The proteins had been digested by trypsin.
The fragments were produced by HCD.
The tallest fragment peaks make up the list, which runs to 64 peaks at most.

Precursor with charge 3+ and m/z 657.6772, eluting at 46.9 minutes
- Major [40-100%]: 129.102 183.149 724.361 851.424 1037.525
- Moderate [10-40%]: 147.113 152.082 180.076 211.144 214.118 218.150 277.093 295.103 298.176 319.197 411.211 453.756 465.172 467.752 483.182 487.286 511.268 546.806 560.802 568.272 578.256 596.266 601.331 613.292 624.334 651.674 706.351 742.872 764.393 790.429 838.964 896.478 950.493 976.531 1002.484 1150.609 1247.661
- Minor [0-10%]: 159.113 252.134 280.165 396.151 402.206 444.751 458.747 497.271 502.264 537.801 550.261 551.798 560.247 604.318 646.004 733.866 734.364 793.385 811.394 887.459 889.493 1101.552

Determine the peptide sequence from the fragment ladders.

Precursor (3+) at m/z 657.6772: neutral mass 1970.010 Da.

y fragments, read from the C-terminus, starting with one water and one proton (19.018):
y1 147.113: +128.095 = K
y2 218.150: +71.037 = A
y3 319.197: +101.047 = T
y5 487.286: +168.089 = a gap that may be A + P (this step gives no order)
y6 601.331: +114.045 = N
y7 764.393: +163.062 = Y
y8 851.424: +87.031 = S
y9 950.493: +99.069 = V
y10 1037.525: +87.032 = S
y11 1150.609: +113.084 = L/I
y12 1247.661: +97.052 = P
Remainder from the last y ion to MH+: 723.36 = an unassigned stretch

b series, N-terminal residue first, counted from a proton (1.007):
b1 180.076: +179.069 = H with the terminal +42.01
b2 295.103: +115.027 = D
b3 396.151: +101.048 = T
b4 483.182: +87.031 = S
b5 596.266: +113.084 = L/I
b6 724.361: +128.095 = K

Combined: [Acetyl]-HDTSLKPLSVSYN[gap 168.089]TAK. These steps give only the mass of each gap. L = Leu or Ile.

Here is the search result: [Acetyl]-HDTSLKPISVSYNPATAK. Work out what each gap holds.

The gap of 168.089 is PA, calculated 168.090.
Calculated mass 1970.011 Da; observed 1970.010 Da.

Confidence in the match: very high, 99%
Assigned peaks: 1037.525 -> y10; 851.424 -> y8; 183.149 -> int PI-CO; 129.102 -> y1-H2O; 724.361 -> b6; 487.286 -> y5; 651.674 -> p-H2O+++; 152.082 -> a1; 596.266 -> b5; 578.256 -> b5-H2O; 624.334 -> y12++; 1247.661 -> y12; 467.752 -> b8++; 950.493 -> y9; 411.211 -> b7++; 764.393 -> y7; 295.103 -> b2; 211.144 -> int PI; 742.872 -> b13++; 1150.609 -> y11; 319.197 -> y3; 218.150 -> y2; 601.331 -> y6; 483.182 -> b4; 147.113 -> y1; 511.268 -> b9++; 896.478 -> y17++; 706.351 -> b6-H2O; 277.093 -> b2-H2O; 465.172 -> b4-H2O; 298.176 -> int PIS; 568.272 -> a5; 180.076 -> b1; 560.802 -> b10++; 838.964 -> y16++; 396.151 -> b3; 734.364 -> b13-NH3++; 502.264 -> b9-H2O++; 458.747 -> b8-H2O++; 733.866 -> b13-H2O++; 402.206 -> b7-H2O++; 604.318 -> b11++; 551.798 -> b10-H2O++; 280.165 -> int PIS-H2O